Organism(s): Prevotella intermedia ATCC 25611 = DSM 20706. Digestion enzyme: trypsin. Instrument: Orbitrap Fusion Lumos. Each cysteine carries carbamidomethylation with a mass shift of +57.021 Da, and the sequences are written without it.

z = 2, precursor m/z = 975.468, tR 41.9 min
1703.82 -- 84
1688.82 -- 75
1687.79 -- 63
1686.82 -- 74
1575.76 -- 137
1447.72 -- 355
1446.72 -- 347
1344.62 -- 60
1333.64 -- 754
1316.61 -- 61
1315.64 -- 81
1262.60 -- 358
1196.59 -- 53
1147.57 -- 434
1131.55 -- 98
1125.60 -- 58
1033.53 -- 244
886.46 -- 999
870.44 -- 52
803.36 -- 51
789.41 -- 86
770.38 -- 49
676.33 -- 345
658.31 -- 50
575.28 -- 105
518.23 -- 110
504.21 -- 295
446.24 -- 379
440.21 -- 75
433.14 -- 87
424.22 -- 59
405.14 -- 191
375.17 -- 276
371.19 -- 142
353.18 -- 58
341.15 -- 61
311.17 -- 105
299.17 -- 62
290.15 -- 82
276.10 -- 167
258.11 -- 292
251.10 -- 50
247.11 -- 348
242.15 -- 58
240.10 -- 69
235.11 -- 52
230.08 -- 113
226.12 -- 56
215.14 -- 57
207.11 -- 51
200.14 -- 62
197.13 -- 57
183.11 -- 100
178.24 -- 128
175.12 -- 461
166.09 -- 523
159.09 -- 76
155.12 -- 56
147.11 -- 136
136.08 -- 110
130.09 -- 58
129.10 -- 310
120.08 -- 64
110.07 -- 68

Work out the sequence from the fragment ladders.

The neutral mass of the precursor (m/z 975.468, 2+) is 1948.921 Da.

Reading from the C-terminal end, the y series starts at water plus a proton (19.018):
y1 175.12: +156.10 = R
y2 290.15: +115.03 = D
y(n) 446.24: +156.09 = perhaps R, or G + V (order unknown)
y(n) 575.28: +129.04 = E
y(n) 676.33: +101.05 = T
y(n) 789.41: +113.08 = L/I
y(n) 886.46: +97.05 = P
y(n) 1033.53: +147.07 = F
y(n) 1147.57: +114.04 = N
y(n) 1262.60: +115.03 = D
y(n) 1333.64: +71.04 = A
y(n) 1446.72: +113.08 = L/I
y(n) 1575.76: +129.04 = E
y(n) 1703.82: +128.06 = Q
Difference between MH+ and the last y ion: 246.11 = perhaps M(+15.99) + V (order unknown)

For the b series, read from the N-terminus and start from a proton (1.007):
b2 247.11: +246.10 = perhaps M(+15.99) + V (order unknown)
b3 375.17: +128.06 = Q
b4 504.21: +129.04 = E
b(n) 803.36: +299.15 = perhaps L/I + W (order unknown)

These steps get as far as <246.10>QELADNFPLTE<156.09>DR, leaving the gaps open. L is written for L/I.

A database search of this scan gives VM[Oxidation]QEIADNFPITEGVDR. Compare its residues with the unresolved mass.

246.10 Da is VM[Oxidation], whose residues add up to 246.104.
156.09 Da is GV, whose residues add up to 156.090.
Total: 1948.920 Da calculated, 1948.921 Da from the precursor.

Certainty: confident, 99%
Matched peaks:
886.46  y8
1333.64  y12
175.12  y1
1147.57  y10
446.24  y4
1262.60  y11
1447.72  y13 iso1
247.11  b2
1446.72  y13
676.33  y6
504.21  b4
258.11  int(QE)
375.17  b3
1033.53  y9
405.14  int(M[Oxidation]QE)
276.10  int(M[Oxidation]Q)
371.19  int(QEI)
1575.76  y14
518.23  int(M[Oxidation]QEI)
575.28  y5
311.17  b3-CH4SO
183.11  b2-CH4SO
789.41  y7
1703.82  y15
290.15  y2
1315.64  y12-H2O
440.21  b4-CH4SO
240.10  int(QE-H2O)
120.08  immonium F
1316.61  y12-NH3
353.18  int(QEI-H2O)
215.14  int(IT)
197.13  int(IT-H2O)
803.36  b7
658.31  y6-H2O